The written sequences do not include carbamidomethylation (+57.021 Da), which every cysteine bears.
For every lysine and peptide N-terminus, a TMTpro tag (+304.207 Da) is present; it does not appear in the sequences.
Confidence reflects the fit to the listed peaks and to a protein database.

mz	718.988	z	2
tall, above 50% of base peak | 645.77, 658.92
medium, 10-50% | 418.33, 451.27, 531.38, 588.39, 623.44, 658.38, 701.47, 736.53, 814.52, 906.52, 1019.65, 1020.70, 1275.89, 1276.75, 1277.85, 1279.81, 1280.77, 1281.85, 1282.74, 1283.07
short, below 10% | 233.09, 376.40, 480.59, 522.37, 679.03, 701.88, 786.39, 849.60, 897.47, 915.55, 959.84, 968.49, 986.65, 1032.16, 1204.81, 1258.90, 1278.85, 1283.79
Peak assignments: y1 (451.27); y2 (522.37); y3 (623.44); y4 (736.53); y5 (849.60); y6 (906.52); y7 (1019.65); b1 (418.33); b2 (531.38); b3 (588.39); b4 (701.47); b5 (814.52); b6 (915.55); b7 (986.65); b6-18 (897.47); b7-18 (968.49); y7 isotope (1020.70)
Likeliest peptide: LLGLITAK
Match confidence: 99%
Modified residues: only the fixed ones
Formula: C55[13C]14H123N11[15N]4O16
Monoisotopic mass: 1435.9623 Da
Intensity explained: 44%
Bonds covered: 7 of 7
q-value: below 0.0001
Residues the ladder does not order: none

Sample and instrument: Sample organism: Streptomyces formicae. Sample details: material: whole-cell biomass; medium: SFM agar; time: 5 days growth. Proteolysis was carried out with trypsin. Fragmentation by CID; spectra measured on Orbitrap Eclipse. Fragment tolerance: 0.5 m/z.